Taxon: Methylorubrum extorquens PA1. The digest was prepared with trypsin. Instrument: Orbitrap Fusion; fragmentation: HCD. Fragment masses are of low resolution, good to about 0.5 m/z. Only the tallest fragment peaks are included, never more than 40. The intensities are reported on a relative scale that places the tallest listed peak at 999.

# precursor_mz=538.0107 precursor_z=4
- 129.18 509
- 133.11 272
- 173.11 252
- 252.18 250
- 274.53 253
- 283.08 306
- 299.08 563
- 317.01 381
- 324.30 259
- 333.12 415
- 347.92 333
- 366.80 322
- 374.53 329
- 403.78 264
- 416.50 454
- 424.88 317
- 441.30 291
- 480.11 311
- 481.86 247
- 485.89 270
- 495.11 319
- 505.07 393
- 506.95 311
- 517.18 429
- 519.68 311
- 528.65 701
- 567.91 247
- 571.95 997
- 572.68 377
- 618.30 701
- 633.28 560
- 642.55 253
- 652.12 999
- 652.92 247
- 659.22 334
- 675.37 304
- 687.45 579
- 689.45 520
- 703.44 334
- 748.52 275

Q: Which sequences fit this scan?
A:
1. GPNHAVVTAC[Carbamidomethyl]STGAHAIGDASR: 0.99

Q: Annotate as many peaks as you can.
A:
b3-NH3: 252.18
y3: 333.12
y5: 505.07
y11²⁺: 528.65
y12²⁺: 571.95
y6: 618.30
y13²⁺: 652.12
b21³⁺: 659.22
b7: 675.37
y14²⁺: 687.45
y7: 689.45

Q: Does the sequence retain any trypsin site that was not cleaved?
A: No, none.

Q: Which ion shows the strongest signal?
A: m/z 652.12 is identified as y13²⁺, representing the last 13 residues (CSTGAHAIGDASR), charge 2+.

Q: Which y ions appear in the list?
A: y3, y5, y6, y7, y11, y12, y13 and y14.

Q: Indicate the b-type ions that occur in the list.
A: b7 and b21.